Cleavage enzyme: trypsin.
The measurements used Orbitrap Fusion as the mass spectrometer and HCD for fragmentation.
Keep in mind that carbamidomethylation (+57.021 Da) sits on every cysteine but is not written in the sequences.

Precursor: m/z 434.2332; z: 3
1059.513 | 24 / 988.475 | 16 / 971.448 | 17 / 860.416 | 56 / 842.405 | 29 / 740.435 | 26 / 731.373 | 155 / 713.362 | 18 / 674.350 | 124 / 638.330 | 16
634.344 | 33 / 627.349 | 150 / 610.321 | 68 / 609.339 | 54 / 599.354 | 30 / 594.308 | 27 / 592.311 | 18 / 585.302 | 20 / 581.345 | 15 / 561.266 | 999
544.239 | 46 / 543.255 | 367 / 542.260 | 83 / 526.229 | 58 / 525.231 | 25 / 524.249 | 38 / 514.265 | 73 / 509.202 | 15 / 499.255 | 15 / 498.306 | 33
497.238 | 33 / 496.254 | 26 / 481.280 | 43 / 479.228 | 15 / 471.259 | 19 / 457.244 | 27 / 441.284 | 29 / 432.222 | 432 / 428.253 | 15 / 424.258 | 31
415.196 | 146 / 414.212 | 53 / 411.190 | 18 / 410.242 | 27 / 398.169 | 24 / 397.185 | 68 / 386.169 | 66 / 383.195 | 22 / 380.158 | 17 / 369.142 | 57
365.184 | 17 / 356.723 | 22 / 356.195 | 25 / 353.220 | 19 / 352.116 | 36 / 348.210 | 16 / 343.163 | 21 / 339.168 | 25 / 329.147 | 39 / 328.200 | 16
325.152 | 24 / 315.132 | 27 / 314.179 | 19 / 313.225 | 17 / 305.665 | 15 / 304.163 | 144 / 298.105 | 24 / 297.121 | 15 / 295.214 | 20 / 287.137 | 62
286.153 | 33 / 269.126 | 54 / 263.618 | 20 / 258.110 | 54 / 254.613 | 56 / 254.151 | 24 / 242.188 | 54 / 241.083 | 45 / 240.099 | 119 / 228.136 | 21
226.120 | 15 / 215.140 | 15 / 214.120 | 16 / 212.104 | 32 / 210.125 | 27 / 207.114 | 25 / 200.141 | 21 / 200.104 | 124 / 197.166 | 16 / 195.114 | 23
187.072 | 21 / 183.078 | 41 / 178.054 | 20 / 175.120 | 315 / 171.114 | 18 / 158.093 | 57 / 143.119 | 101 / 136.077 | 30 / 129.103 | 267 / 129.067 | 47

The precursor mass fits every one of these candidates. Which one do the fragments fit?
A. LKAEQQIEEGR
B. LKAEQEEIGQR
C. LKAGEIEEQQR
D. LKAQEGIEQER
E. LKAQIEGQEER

D, which is LKAQEGIEQER. Series b and y, matched ions: 7 for A, 8 for B, 6 for C, 16 for D and 11 for E.

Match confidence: firm
Identified fragments: 143.119 [internal GI-CO], 158.093 [y1-NH3], 171.114 [internal GI], 175.120 [y1], 187.072 [internal EG], 200.104 [internal AQ], 200.141 [internal KA], 240.099 [internal QE-H2O], 242.188 [b2], 258.110 [internal QE], 286.153 [y2-H2O], 287.137 [y2-NH3], 295.214 [b3-H2O], 297.121 [internal QEG-H2O], 304.163 [y2], 305.665 [b6-NH3++], 313.225 [b3], 314.179 [b6++], 315.132 [internal QEG], 328.200 [internal KAQ], 329.147 [internal AQE], 386.169 [internal AQEG], 414.212 [y3-H2O], 415.196 [y3-NH3], 424.258 [b4-NH3], 432.222 [y3], 441.284 [b4], 457.244 [internal KAQE], 543.255 [y4-H2O], 544.239 [y4-NH3], 561.266 [y4], 585.302 [y10-H2O++], 594.308 [y10++], 599.354 [a6], 609.339 [b6-H2O], 610.321 [b6-NH3], 627.349 [b6], 674.350 [y5], 713.362 [y6-H2O], 731.373 [y6], 740.435 [b7], 842.405 [y7-H2O], 860.416 [y7], 971.448 [y8-NH3], 988.475 [y8], 1059.513 [y9]